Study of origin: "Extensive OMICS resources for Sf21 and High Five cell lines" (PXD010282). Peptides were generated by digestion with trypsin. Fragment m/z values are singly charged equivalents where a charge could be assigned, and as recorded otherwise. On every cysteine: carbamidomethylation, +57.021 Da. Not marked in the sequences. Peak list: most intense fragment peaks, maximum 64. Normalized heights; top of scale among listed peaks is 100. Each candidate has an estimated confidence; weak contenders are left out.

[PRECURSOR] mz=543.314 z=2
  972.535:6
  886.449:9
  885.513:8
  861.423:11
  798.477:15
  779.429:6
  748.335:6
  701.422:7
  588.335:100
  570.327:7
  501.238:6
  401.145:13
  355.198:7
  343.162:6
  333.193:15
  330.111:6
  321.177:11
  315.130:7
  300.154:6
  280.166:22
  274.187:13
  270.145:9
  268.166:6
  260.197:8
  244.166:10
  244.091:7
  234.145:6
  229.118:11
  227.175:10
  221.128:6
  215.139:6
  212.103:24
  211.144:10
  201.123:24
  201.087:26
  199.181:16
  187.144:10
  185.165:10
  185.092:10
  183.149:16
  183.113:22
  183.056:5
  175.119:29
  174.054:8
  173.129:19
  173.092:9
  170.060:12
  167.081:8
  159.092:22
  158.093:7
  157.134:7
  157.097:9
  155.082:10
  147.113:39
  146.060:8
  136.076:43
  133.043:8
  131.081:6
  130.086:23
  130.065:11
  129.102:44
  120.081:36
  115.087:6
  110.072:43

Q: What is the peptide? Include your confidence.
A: ISSPLPGISSK
Confidence: very high
Also possible: none found

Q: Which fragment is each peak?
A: y1-H2O (129.10), y1-NH3 (130.09), y1 (147.11), a2 (173.13), b2-H2O (183.11), b2 (201.12), y2 (234.15), internal-LPG (268.17), b3-H2O (270.15), y3 (321.18), internal-PGIS (355.20), y6-H2O (570.33), y6 (588.34), y7 (701.42), y8 (798.48), y9 (885.51), y10 (972.54)

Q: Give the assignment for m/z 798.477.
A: What appears at m/z 798.477 is y8, namely the last 8 residues (PLPGISSK), charge 1+.